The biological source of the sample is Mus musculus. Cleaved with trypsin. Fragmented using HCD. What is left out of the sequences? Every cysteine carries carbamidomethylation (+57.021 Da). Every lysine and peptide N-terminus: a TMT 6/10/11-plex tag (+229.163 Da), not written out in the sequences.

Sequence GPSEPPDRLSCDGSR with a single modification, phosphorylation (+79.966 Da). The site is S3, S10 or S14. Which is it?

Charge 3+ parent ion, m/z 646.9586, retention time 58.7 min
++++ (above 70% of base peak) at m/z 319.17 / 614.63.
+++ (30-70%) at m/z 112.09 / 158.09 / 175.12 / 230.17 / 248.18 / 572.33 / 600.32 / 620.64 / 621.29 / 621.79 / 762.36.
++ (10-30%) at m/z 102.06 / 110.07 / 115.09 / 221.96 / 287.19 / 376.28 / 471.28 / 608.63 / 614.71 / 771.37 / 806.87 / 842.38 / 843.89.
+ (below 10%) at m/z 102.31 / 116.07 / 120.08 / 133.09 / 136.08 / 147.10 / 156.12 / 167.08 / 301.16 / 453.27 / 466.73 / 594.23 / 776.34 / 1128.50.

When tested against y3 at 319.17 and y5 at 594.23, the placement at S10 holds and the placement at S14 does not. S10 fits b3 at 471.28 and b4 at 600.32; the alternative, S3, fails to. The modification is placed on S10, which gives GPSEPPDRLS[+79.9663]CDGSR.

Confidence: secure
Fragment matches: 102.06 is E immonium; 112.09 is R-NH3 immonium; 158.09 is y1-NH3; 175.12 is y1; 230.17 is whole tag; 287.19 is b1; 301.16 is y3-H2O; 319.17 is y3; 453.27 is b3-H2O; 466.73 is y8-H3PO4²⁺; 471.28 is b3; 572.33 is a4; 594.23 is y5; 600.32 is b4; 621.29 is y11-H3PO4²⁺; 621.79 is y11-H3PO4²⁺ isotope; 776.34 is y7-H3PO4